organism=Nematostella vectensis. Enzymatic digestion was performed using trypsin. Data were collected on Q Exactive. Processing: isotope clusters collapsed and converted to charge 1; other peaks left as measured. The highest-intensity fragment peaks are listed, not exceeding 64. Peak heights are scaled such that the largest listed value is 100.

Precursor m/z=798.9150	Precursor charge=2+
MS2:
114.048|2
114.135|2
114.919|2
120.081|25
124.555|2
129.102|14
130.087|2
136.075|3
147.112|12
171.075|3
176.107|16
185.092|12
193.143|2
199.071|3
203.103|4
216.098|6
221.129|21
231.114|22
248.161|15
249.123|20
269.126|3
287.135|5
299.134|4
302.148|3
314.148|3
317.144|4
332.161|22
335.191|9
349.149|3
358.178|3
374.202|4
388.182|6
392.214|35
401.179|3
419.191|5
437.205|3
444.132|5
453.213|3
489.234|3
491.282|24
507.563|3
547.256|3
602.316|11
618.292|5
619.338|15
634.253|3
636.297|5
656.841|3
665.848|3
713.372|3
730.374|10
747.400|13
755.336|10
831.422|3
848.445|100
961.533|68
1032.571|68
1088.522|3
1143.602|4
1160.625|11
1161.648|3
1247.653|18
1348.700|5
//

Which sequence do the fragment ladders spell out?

The precursor, m/z 798.9150 with charge state 2+, has neutral mass 1595.815 Da.

Series: y; read from: C-terminus; start: water plus a proton (19.018):
y1 147.112: +128.094 = K
y2 248.161: +101.049 = T
y3 335.191: +87.030 = S
y4 392.214: +57.023 = G
y5 491.282: +99.068 = V
y6 619.338: +128.056 = Q
y7 747.400: +128.062 = Q
y8 848.445: +101.045 = T
y9 961.533: +113.088 = L/I
y10 1032.571: +71.038 = A
y11 1160.625: +128.054 = Q
y12 1247.653: +87.028 = S
y13 1348.700: +101.047 = T
What is left from the last y ion to MH+: 248.12 = a gap that may be F + T (this step gives no order)

b ladder, read from the N-terminal end, beginning with a proton (1.007):
b2 249.123: +248.116 = a gap that may be F + T (this step gives no order)
b4 437.205: +188.082 = a gap that may be S + T (this step gives no order)
b6 636.297: +199.092 = a gap that may be A + Q (this step gives no order)

These singly charged ions give only part of the sequence: (248.116 Da)TSQALTQQVGSTK. L = Leu or Ile.

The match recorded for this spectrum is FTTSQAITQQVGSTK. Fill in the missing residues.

The gap of 248.116 is FT, calculated 248.116.
Peptide mass: 1595.816 Da (calculated).

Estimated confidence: 0.99
Annotation: Imm-F 120.081 | y1-H2O 129.102 | y1-NH3 130.087 | y1 147.112 | int(TT-H2O) 185.092 | int(TT) 203.103 | int(SQ) 216.098 | a2 221.129 | b2-H2O 231.114 | y2 248.161 | b2 249.123 | int(SQA-H2O) 269.126 | int(SQA) 287.135 | int(TSQ-H2O) 299.134 | int(TSQ) 317.144 | b3-H2O 332.161 | y3 335.191 | y7^2 374.202 | int(TSQA) 388.182 | y4 392.214 | b4-H2O 419.191 | b4 437.205 | y5 491.282 | b5-H2O 547.256 | y6-NH3 602.316 | b6-H2O 618.292 | y6 619.338 | b6 636.297 | y13-H2O^2 665.848 | y7-NH3 730.374 | y7 747.400 | y8-NH3 831.422 | y8 848.445 | y9 961.533 | y10 1032.571 | b10-H2O 1088.522 | y11-NH3 1143.602 | y11 1160.625 | y12 1247.653 | y13 1348.700